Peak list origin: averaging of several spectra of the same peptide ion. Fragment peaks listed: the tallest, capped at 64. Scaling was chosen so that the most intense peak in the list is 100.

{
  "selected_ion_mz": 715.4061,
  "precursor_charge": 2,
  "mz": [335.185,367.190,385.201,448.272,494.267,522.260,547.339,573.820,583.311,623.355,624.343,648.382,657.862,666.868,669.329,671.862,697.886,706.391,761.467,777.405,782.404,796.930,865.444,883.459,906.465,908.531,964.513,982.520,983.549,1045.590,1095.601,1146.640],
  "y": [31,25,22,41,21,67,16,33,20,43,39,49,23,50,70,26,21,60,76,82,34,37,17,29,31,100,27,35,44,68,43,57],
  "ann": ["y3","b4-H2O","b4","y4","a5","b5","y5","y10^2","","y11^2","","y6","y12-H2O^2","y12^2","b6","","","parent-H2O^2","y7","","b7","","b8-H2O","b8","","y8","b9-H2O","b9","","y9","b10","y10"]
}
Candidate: PSVTHFLTVLSTK (confident)
PTMs: none
Chemical formula: C66H108N16O19
Calculated mass: 1428.7977 Da
Matched intensity: 78%
Bonds covered: 10 of 12

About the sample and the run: Species sampled: Zea mays. Fragmentation was carried out by CID.